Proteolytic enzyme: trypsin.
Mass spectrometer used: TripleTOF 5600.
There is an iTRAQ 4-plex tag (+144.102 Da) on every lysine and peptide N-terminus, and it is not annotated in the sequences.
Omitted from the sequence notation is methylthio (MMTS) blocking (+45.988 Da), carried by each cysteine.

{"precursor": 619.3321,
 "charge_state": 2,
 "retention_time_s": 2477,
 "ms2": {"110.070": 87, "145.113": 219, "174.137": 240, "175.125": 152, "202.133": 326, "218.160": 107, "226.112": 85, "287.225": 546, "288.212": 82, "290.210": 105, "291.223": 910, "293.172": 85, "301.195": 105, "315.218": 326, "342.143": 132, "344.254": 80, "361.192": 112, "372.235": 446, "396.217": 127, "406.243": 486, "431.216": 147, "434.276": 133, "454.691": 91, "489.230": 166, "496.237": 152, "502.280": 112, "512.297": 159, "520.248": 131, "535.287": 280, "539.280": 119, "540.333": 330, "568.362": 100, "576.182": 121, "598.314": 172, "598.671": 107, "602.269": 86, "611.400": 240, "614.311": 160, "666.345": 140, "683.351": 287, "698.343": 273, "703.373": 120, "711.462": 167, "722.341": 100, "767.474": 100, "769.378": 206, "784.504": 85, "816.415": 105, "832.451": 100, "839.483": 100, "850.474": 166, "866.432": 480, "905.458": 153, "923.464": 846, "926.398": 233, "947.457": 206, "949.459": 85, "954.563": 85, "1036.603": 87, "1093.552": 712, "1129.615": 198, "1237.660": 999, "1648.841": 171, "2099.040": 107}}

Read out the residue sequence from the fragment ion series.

Neutral precursor mass: 1236.650 Da, from m/z 619.3321 at charge 2+.

y series, C-terminal residue first, counted from water plus a proton (19.018):
y2 406.243: +387.225 = possibly D + K(+144.10) (order not shown)
y3 535.287: +129.044 = E
y4 698.343: +163.056 = Y
y5 769.378: +71.035 = A
y6 866.432: +97.054 = P
y7 923.464: +57.032 = G
End of the y ladder to MH+: 314.19 = possibly A + V, or G + L/I, after taking off the terminal +144.10 (order not shown)

From the N-terminus, the b series, with one proton (1.007) as its origin:
b1 202.133: +201.126 = G with the terminal +144.10
b2 315.218: +113.085 = L/I
b3 372.235: +57.017 = G
b5 540.333: +168.098 = possibly A + P (order not shown)
b? 947.457: +407.124 = residues not identified by this step
Subtract the last b ion from the whole peptide (MH+, less water): 272.19 = K(+144.10)

b 947.457 plus y 406.243 differs from the neutral mass plus two protons by 115.04 = D

Match = GIGPAYEDK, mass (calc.) = 1236.659 Da. Telling L from I takes more than these masses.

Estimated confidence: 0.99
Labelled peaks: y2 406.243, y3 535.287, y4 698.343, y5 769.378, y6 866.432, y7 923.464, b1 202.133, b2 315.218, b3 372.235, b5 540.333, b8 947.457, y7-H2O 905.458, a1 174.137, a2 287.225